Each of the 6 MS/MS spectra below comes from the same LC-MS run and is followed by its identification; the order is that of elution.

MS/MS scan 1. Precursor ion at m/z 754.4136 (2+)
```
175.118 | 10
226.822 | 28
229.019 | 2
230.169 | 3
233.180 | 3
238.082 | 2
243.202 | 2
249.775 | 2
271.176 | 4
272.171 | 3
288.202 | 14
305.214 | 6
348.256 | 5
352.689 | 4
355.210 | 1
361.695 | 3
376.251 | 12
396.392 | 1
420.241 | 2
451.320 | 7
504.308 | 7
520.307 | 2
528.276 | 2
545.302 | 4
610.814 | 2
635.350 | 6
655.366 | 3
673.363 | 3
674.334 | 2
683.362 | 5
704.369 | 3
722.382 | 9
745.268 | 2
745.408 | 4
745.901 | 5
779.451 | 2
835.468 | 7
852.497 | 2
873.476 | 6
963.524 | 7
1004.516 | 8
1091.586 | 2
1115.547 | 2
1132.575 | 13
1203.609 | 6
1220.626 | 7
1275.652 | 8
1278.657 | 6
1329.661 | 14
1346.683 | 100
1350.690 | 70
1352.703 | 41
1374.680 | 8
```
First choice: [TMTpro]-AQMSLQQELR
Estimated probability: 99%
Runners-up: n/a
PTMs: a TMTpro tag on the N-terminus
Precursor neutral mass: 1506.813 Da
Order not shown by the fragments: none
Peak assignments: 288.202 y2, 1132.575 y9, 376.251 b1, 175.118 y1, 722.382 b4, 1004.516 y8, 963.524 b6, 835.468 b5, 1220.626 b8, 504.308 b2, 305.214 cleaved tag, 1203.609 b8-NH3, 635.350 b3, 873.476 y7, 745.901 parent-NH3++, 348.256 a1, 545.302 y4, 745.408 parent-H2O++, 271.176 y2-NH3, 704.369 b4-H2O, 673.363 y5, 1091.586 b7, 1115.547 y9-NH3, 528.276 y4-NH3

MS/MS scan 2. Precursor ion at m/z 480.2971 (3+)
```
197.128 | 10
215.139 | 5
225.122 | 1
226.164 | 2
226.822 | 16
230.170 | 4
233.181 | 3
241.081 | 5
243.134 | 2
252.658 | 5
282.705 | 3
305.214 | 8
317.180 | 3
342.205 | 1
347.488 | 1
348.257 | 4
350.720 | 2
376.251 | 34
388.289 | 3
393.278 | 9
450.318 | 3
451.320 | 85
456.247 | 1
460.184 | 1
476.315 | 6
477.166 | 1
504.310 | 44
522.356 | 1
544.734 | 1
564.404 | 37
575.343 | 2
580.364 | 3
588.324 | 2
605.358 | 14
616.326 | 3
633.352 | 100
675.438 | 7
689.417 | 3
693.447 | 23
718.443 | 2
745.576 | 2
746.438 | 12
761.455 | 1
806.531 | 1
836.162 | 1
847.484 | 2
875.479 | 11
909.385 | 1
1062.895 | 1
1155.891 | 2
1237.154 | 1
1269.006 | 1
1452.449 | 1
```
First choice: [TMTpro]-AQEIELK[TMTpro]
Estimated probability: 99%
Runners-up: n/a
PTMs: a TMTpro tag on the N-terminus and a TMTpro tag on K7
Precursor neutral mass: 1437.869 Da
Order not shown by the fragments: none
Peak assignments: 633.352 b3, 451.320 y1, 504.310 b2, 564.404 y2, 376.251 b1, 693.447 y3, 605.358 a3, 746.438 b4, 875.479 b5, 305.214 cleaved tag, 675.438 y3-H2O, 476.315 a2, 215.139 int EI-CO, 348.257 a1, 282.705 y2++, 616.326 b3-NH3, 718.443 a4, 243.134 int EI, 847.484 a5, 226.164 y1++, 225.122 int EI-H2O, 806.531 y4

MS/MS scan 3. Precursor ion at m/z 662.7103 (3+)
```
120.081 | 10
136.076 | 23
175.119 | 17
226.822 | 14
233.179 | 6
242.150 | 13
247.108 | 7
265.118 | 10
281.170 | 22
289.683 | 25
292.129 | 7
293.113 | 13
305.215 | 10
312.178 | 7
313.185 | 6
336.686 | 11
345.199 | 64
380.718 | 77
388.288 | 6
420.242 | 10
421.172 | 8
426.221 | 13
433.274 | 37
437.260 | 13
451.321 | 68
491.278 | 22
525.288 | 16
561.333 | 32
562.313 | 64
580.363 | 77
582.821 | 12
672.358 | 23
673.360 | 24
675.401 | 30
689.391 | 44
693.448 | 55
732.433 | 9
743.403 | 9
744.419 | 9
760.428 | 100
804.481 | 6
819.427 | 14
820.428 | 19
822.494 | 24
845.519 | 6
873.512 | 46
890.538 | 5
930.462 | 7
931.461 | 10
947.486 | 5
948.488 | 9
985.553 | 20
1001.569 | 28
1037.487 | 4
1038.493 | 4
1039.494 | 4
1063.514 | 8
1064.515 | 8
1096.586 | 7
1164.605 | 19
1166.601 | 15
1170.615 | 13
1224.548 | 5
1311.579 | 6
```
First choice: [TMTpro]-QQQALQYELEK[TMTpro]
Estimated probability: 99%
Runners-up: n/a
PTMs: a TMTpro tag on the N-terminus and a TMTpro tag on K11
Precursor neutral mass: 1985.109 Da
Order not shown by the fragments: none
Peak assignments: 760.428 b4, 580.363 y2, 451.321 y1, 693.448 y3, 873.512 b5, 689.391 b3, 433.274 b1, 561.333 b2, 1001.569 b6, 822.494 y4, 136.076 Y immonium, 672.358 b3-NH3, 985.553 y5, 293.113 int YE, 242.150 int LQ, 305.215 cleaved tag, 265.118 int YE-CO, 743.403 b4-NH3, 732.433 a4, 421.172 int QYE, 1096.586 y6-NH3, 292.129 int QY, 845.519 a5, 313.185 int QAL, 804.481 y4-H2O

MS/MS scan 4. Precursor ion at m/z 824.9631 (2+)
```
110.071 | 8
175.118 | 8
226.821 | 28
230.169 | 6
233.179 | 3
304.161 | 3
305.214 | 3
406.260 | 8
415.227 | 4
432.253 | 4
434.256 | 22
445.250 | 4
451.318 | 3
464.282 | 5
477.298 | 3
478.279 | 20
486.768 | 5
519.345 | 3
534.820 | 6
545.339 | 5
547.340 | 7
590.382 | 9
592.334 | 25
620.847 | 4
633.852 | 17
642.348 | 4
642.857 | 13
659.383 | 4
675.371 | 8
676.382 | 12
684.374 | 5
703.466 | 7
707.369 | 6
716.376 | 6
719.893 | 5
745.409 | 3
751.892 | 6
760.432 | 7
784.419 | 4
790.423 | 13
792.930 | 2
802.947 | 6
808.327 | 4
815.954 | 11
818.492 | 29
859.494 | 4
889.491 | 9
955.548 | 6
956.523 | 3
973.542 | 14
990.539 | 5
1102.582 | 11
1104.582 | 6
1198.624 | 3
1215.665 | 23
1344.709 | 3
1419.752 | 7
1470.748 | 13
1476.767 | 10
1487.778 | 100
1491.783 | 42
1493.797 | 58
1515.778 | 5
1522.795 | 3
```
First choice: [TMTpro]-EIENVTNITGVR
Estimated probability: 99%
Runners-up: n/a
PTMs: a TMTpro tag on the N-terminus
Precursor neutral mass: 1647.912 Da
Order not shown by the fragments: T9-V11
Peak assignments: 1215.665 y11, 434.256 b1, 973.542 y9, 790.423 b4, 676.382 b3, 815.954 parent-H2O++, 1102.582 y10, 889.491 b5, 175.118 y1, 406.260 a1, 547.340 b2, 760.432 y7, 1104.582 b7, 990.539 b6, 545.339 y5, 659.383 y6, 859.494 y8, 432.253 y4, 415.227 y4-NH3, 305.214 cleaved tag, 519.345 a2

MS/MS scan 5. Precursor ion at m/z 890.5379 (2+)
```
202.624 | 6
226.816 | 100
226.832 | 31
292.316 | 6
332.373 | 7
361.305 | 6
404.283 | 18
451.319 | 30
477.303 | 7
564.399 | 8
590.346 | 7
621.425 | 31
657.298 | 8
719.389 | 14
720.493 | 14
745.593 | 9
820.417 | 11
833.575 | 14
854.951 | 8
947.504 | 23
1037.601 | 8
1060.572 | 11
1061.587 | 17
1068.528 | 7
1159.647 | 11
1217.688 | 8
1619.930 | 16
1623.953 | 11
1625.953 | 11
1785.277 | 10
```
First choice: [TMTpro]-VGEEVEIVGIK[TMTpro]
Estimated probability: 99%
Runners-up: n/a
PTMs: a TMTpro tag on the N-terminus and a TMTpro tag on K11
Precursor neutral mass: 1779.061 Da
Order not shown by the fragments: G2-E3, V5-E6
Peak assignments: 621.425 y3, 451.319 y1, 947.504 b6, 404.283 b1, 720.493 y4, 833.575 y5, 719.389 b4, 1060.572 b7, 1159.647 b8, 564.399 y2, 590.346 b3

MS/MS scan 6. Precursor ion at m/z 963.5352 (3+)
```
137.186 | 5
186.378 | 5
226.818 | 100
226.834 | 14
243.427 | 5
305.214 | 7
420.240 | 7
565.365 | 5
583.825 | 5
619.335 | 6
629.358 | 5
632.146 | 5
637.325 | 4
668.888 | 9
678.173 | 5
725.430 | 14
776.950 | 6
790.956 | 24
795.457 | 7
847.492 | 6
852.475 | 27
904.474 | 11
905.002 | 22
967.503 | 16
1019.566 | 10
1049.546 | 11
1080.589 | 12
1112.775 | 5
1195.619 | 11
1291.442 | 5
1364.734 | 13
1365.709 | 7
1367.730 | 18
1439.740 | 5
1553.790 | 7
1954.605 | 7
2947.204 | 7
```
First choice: [TMTpro]-DQAGIDK[TMTpro]IMIDLDGTENK[TMTpro]
Estimated probability: 99%
Runners-up: n/a
PTMs: a TMTpro tag on the N-terminus, a TMTpro tag on K7 and a TMTpro tag on K18
Precursor neutral mass: 2887.584 Da
Order not shown by the fragments: Q2-A3, G4-D6, T15-E16, N17-K18
Peak assignments: 852.475 y5, 790.956 b9++, 905.002 b11++, 967.503 y6, 725.430 b8++, 1080.589 y7, 1195.619 y8, 904.474 b6, 668.888 b7++, 795.457 y4, 420.240 b1, 305.214 cleaved tag, 619.335 b3, 847.492 b10++, 1439.740 y10, 565.365 y2

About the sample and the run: Proteins were proteolysed with trypsin. Instrument = Orbitrap Fusion Lumos.